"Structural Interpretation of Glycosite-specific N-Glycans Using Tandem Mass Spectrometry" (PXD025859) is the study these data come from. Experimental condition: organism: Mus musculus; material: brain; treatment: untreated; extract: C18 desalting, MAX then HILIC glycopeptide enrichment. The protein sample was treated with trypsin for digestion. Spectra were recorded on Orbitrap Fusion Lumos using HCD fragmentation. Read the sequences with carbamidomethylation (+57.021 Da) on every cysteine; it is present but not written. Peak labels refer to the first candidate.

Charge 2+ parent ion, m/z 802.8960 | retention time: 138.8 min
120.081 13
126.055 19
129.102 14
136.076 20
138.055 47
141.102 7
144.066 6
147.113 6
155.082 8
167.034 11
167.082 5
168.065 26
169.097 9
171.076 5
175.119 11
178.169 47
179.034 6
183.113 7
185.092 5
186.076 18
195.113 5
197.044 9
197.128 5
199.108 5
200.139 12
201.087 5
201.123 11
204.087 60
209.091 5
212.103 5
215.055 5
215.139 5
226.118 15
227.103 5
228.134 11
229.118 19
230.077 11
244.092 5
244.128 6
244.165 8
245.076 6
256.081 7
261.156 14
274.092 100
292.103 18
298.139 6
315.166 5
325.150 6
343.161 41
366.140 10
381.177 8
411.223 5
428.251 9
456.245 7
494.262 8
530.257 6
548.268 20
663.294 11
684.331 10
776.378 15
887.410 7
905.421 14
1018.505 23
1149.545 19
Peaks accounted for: y1 +K at 147.113, y2 +N at 261.156, y5 +GTE at 548.268, y6 +D at 663.294, y7 +L at 776.378, y8 +E at 905.421, y9 +L at 1018.505, y10 +M at 1149.545, b2 +LD at 229.118, b3 +N at 343.161, b4 +L at 456.245, y1-H2O at 129.102, y2-NH3 at 244.128, y5-H2O at 530.257, y8-H2O at 887.410, b3-H2O at 325.150, a2 at 201.123, a3 at 315.166, a4 at 428.251
Sequences that fit: {"LDNLMLELDGTENK": "99%"}
Modified residues: none; Calculated monoisotopic mass: 1603.7763 Da; Mass error: +0.7 ppm; Matched intensity: 29%; Backbone bonds with an ion: 10 of 13; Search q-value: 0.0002; Order taken from the database: L1-D2, G10-E12